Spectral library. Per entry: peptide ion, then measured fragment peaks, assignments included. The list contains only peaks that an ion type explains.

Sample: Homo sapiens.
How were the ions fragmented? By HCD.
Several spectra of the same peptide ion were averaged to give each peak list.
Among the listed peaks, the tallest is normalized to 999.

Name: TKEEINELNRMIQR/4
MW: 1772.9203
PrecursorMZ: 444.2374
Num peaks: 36
102.055 96 immonium E
104.052 46 immonium M
112.087 38 immonium R-NH3
158.092 39 y1-NH3
175.118 263 y1
212.139 52 b2-H2O
230.149 150 b2
241.081 36 EE-H2O internal
244.092 57 NE internal
259.092 61 EE internal
286.151 53 y2-NH3
303.177 164 y2
341.181 93 b3-H2O
352.205 59 y5++
359.192 109 b3
400.713 73 y6-NH3++
409.226 833 y6++
416.261 128 y3
465.768 810 y7++
470.224 141 b4-H2O
488.235 412 b4
521.284 216 y8-H2O++
530.290 786 y8++
547.301 147 y4
573.324 38 a5
578.306 35 y9-H2O++
578.799 419 y9-NH3++
583.308 42 b5-H2O
587.311 999 y9++
601.318 105 b5
635.340 36 y10-NH3++
643.854 34 y10++
686.375 56 y5-NH3
715.362 33 b6
800.419 145 b13++
913.503 46 y7-NH3
Est. probability: 0.99

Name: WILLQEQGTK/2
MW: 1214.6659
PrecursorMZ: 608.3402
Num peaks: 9
129.102 131 y1-H2O
147.112 173 y1
159.092 363 immonium W
272.176 999 a2
300.171 320 b2
433.240 190 y4
690.341 213 y6
803.430 244 y7
916.509 441 y8
Est. probability: 0.99

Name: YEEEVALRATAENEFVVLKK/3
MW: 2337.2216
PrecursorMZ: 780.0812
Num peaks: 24
102.055 113 immonium E
120.081 108 immonium F
130.086 95 y1-NH3
136.076 999 immonium Y
147.113 287 y1
201.123 114 EV-CO internal
229.118 79 EV internal
242.187 185 LK internal
247.145 66 FV internal
259.092 105 EE internal
265.118 869 a2
275.208 236 y2
293.113 668 b2
388.293 127 y3
422.157 104 b3
487.361 109 y4
733.503 67 y6
809.467 72 y14++
844.989 276 y15++
894.523 221 y16++
959.045 211 y17++
1023.566 497 y18++
1024.066 783 y18++ M+1
1088.083 157 y19++
Est. probability: 0.99

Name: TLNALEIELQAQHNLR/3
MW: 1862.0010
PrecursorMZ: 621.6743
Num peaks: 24
101.071 325 immonium Q
102.056 431 immonium E
158.092 414 y1-NH3
175.119 999 y1
187.144 513 a2
197.128 307 b2-H2O
215.139 502 b2
288.204 425 y2
299.172 493 LNA internal
402.246 382 y3
428.215 480 NALE internal
490.276 243 y8++
539.306 532 y4
611.340 548 y10++
667.362 693 y5
675.860 579 y11++
732.403 580 y12++
738.403 960 y6
767.926 253 y13++
824.942 697 y14++
866.461 824 y7
979.543 542 y8
1108.587 655 y9
1221.670 284 y10
Est. probability: 0.99